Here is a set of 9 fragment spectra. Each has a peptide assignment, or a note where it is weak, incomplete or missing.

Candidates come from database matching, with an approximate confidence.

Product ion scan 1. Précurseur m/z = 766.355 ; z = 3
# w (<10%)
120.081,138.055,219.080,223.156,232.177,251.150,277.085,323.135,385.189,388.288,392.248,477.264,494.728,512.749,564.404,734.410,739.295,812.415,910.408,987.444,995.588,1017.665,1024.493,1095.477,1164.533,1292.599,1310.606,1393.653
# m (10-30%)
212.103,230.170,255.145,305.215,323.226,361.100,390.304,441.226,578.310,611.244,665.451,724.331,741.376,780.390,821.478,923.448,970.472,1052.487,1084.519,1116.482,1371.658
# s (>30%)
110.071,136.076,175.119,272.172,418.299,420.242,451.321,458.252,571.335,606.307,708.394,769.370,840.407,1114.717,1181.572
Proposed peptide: [+304.2071]-N[+0.9840]GEYAM[+15.9949]EPNC[+45.9877]LHIWPR
Certainty: 90%
Peak identities:
175.119 → y1
272.172 → y2
458.252 → y3
571.335 → y4
708.394 → y5
821.478 → y6
970.472 → y7
1084.519 → y8
1181.572 → y9
1310.606 → y10
420.242 → b1
477.264 → b2
606.307 → b3
769.370 → b4
840.407 → b5
987.444 → b6
1116.482 → b7
255.145 → y2-NH3
441.226 → y3-NH3
1292.599 → y10-H2O
1393.653 → y11-CH4SO
923.448 → b6-CH4SO
1052.487 → b7-CH4SO
392.248 → a1
578.310 → a3
741.376 → a4
812.415 → a5
212.103 → int PN
219.080 → int AM[+15.9949]
223.156 → int LH-CO
251.150 → int LH
277.085 → int M[+15.9949]E
361.100 → int PNC[+45.9877]
611.244 → int PNC[+45.9877]LH
724.331 → int PNC[+45.9877]LHI
110.071 → immonium H
136.076 → immonium Y
305.215 → whole tag

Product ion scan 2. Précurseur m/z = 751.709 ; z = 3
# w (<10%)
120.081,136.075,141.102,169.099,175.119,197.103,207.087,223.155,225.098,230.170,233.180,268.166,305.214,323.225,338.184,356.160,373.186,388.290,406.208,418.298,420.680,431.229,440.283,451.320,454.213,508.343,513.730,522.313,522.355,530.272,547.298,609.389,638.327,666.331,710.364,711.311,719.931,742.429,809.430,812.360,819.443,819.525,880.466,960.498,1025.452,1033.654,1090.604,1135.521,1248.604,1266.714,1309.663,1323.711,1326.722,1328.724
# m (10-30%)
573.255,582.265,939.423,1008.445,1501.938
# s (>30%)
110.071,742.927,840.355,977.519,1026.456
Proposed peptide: [+304.2071]-C[+45.9877]QEEVSHIPAVYPGAFR
Certainty: 90%
Peak identities:
175.119 → y1
547.298 → y5
710.364 → y6
809.430 → y7
880.466 → y8
977.519 → y9
1090.604 → y10
454.213 → b1
582.265 → b2
711.311 → b3
840.355 → b4
939.423 → b5
1026.456 → b6
530.272 → y5-NH3
960.498 → y9-NH3
1008.445 → b6-H2O
573.255 → b7-H2O^2+
812.360 → a4
141.102 → int PA-CO
169.099 → int PA
197.103 → int SH-CO
207.087 → int SH-H2O
225.098 → int SH
268.166 → int PAV
338.184 → int SHI
373.186 → int PGAF
431.229 → int PAVY
110.071 → immonium H
120.081 → immonium F
136.075 → immonium Y
305.214 → whole tag

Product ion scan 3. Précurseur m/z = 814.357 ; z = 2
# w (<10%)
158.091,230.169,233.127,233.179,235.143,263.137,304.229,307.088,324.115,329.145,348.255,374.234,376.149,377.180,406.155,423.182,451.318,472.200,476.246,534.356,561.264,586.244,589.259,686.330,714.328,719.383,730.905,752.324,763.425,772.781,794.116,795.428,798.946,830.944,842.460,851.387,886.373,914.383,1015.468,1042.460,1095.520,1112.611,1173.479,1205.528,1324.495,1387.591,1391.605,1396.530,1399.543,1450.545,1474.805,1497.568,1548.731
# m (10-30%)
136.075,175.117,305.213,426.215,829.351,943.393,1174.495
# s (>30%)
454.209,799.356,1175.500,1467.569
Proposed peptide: [+304.2071]-C[+45.9877]PYDGGVYVC[+45.9877]R
Certainty: 90%
Peak identities:
175.117 → y1
324.115 → y2
423.182 → y3
586.244 → y4
799.356 → y7
914.383 → y8
1174.495 → y10
454.209 → b1
714.328 → b3
829.351 → b4
886.373 → b5
943.393 → b6
1042.460 → b7
1205.528 → b8
158.091 → y1-NH3
307.088 → y2-NH3
406.155 → y3-NH3
426.215 → a1
686.330 → a3
235.143 → int VY-CO
263.137 → int VY
329.145 → int DGGV
376.149 → int PYD
377.180 → int GGVY
589.259 → int PYDGGV
136.075 → immonium Y
305.213 → whole tag

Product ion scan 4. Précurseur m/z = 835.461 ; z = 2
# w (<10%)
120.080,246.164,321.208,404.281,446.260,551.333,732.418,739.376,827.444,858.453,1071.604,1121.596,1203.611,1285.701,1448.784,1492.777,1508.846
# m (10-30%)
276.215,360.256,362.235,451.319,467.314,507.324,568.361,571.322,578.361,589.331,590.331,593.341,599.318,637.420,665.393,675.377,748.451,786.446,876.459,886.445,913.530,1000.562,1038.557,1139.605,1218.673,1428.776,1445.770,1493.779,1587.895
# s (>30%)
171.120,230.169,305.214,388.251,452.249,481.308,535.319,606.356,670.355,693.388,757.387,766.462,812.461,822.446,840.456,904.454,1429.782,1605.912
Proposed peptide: (tmtpro)-M(ox)FASFP(ox)TTK(tmtpro)
Certainty: 30%
Close rivals: something else 70%
Peak identities:
451.319 → y1
766.462 → y4
913.530 → y5
1000.562 → y6
1071.604 → y7
1218.673 → y8
452.249 → b1
599.318 → b2
670.355 → b3
757.387 → b4
904.454 → b5
748.451 → y4-H2O
535.319 → b2-CH4SO
606.356 → b3-CH4SO
693.388 → b4-CH4SO
739.376 → b4-H2O
840.456 → b5-CH4SO
886.445 → b5-H2O
571.322 → a2
876.459 → a5
120.080 → immonium F
305.214 → whole tag

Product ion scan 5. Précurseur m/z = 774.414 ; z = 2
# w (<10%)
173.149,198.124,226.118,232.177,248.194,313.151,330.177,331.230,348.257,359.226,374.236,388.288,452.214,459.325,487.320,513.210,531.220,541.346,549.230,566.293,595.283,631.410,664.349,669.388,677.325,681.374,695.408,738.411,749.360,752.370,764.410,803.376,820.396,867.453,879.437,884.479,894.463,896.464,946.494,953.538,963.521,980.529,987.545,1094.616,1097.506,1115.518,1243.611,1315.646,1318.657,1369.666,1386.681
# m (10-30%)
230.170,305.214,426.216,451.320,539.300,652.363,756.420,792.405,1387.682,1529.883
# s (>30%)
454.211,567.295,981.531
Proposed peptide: [+304.2071]-C[+45.9877]IPQSW[+31.9898]K[+304.2071]
Certainty: 40%
Close rivals: something else 60%
Peak identities:
451.320 → y1
669.388 → y2
756.420 → y3
884.479 → y4
981.531 → y5
1094.616 → y6
454.211 → b1
567.295 → b2
664.349 → b3
792.405 → b4
879.437 → b5
1097.506 → b6
652.363 → y2-NH3
738.411 → y3-H2O
867.453 → y4-NH3
963.521 → y5-H2O
426.216 → a1
539.300 → a2
764.410 → a4
198.124 → int PQ-CO
226.118 → int PQ
313.151 → int PQS
531.220 → int PQSW[+31.9898]
305.214 → whole tag

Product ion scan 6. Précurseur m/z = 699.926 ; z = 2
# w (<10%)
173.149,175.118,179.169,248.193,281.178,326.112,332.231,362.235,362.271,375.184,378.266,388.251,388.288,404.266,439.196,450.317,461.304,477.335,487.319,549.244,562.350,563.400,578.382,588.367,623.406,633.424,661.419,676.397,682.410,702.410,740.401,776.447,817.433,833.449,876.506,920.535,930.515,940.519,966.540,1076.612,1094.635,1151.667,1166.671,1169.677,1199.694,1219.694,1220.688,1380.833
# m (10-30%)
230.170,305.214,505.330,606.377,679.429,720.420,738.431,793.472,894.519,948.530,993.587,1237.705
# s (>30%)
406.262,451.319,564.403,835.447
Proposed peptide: (tmtpro)-TVTNN(deam)LK(tmtpro)
Certainty: 99%
Peak identities:
451.319 → y1
564.403 → y2
679.429 → y3
793.472 → y4
894.519 → y5
993.587 → y6
406.262 → b1
505.330 → b2
606.377 → b3
720.420 → b4
835.447 → b5
948.530 → b6
661.419 → y3-H2O
776.447 → y4-NH3
876.506 → y5-H2O
487.319 → b2-H2O
588.367 → b3-H2O
702.410 → b4-H2O
817.433 → b5-H2O
930.515 → b6-H2O
378.266 → a1
477.335 → a2
578.382 → a3
920.535 → a6
305.214 → whole tag

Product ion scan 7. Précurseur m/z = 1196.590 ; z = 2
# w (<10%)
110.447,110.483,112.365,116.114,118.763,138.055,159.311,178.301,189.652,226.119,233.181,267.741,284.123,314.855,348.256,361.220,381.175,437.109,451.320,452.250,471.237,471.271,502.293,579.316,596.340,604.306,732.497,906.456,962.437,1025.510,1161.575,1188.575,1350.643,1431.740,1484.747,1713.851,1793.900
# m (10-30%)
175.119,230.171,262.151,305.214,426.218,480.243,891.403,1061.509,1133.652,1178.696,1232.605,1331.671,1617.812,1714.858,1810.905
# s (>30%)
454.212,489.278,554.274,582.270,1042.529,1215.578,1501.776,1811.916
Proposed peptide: [+304.2071]-C[+45.9877]QPPDAVVW[+3.9949]PQNVDQVSR
Certainty: 40%
Close rivals: something else 60%
Peak identities:
175.119 → y1
262.151 → y2
361.220 → y3
489.278 → y4
604.306 → y5
1042.529 → y9
1232.605 → y10
1331.671 → y11
1501.776 → y13
1713.851 → y15
1810.905 → y16
454.212 → b1
582.270 → b2
891.403 → b5
962.437 → b6
1061.509 → b7
1350.643 → b9
471.271 → y4-H2O
1025.510 → y9-NH3
1215.578 → y10-NH3
1484.747 → y13-NH3
426.218 → a1
554.274 → a2
226.119 → int QP
284.123 → int PDA
381.175 → int PPDA
480.243 → int PPDAV
579.316 → int PPDAVV
305.214 → whole tag

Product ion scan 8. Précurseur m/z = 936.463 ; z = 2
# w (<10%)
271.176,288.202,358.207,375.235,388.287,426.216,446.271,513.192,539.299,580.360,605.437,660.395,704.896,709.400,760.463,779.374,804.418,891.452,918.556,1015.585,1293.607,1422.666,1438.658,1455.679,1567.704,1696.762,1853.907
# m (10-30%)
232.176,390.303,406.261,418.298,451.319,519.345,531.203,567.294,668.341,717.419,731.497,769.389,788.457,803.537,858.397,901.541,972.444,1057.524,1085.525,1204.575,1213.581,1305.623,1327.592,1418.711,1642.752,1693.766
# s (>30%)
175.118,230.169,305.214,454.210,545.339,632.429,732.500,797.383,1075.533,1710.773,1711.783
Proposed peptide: [+304.2071]-C[+45.9877]LTEPSSGSDVASIR
Certainty: 90%
Peak identities:
175.118 → y1
288.202 → y2
375.235 → y3
446.271 → y4
545.339 → y5
804.418 → y8
891.452 → y9
1075.533 → y11
1204.575 → y12
1305.623 → y13
1418.711 → y14
454.210 → b1
567.294 → b2
668.341 → b3
797.383 → b4
271.176 → y2-NH3
358.207 → y3-NH3
1057.524 → y11-H2O
779.374 → b4-H2O
426.216 → a1
539.299 → a2
769.389 → a4
531.203 → int PSSGSD
305.214 → whole tag

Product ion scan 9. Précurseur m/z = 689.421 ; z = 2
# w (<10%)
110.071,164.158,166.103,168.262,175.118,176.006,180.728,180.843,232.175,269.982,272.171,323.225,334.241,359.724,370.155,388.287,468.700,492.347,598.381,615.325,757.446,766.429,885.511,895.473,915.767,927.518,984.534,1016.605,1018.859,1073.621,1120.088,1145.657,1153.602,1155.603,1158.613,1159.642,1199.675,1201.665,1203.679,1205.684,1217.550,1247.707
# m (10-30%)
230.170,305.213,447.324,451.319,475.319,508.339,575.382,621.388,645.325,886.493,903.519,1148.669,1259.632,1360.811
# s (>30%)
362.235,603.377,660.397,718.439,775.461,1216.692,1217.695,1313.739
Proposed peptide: (tmtpro)-GLQGPP(ox)GK(tmtpro)
Certainty: 90%
Peak identities:
451.319 → y1
508.339 → y2
621.388 → y3
718.439 → y4
359.724 → y4^2+
775.461 → y5
903.519 → y6
1016.605 → y7
362.235 → b1
475.319 → b2
603.377 → b3
660.397 → b4
757.446 → b5
927.518 → b7
886.493 → y6-NH3
334.241 → a1
447.324 → a2
575.382 → a3
305.213 → whole tag

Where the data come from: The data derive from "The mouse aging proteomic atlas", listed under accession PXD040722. The sample was prepared from Mus musculus. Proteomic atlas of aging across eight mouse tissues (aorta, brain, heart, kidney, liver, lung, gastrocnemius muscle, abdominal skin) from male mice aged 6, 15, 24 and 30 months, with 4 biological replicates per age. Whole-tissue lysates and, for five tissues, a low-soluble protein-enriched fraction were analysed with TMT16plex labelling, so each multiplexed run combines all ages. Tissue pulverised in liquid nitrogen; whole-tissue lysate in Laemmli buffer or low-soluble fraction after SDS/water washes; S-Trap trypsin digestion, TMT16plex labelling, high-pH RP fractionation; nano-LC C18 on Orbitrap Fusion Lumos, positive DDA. The peptides come from proteins digested with trypsin. These spectra were measured on Orbitrap Fusion Lumos.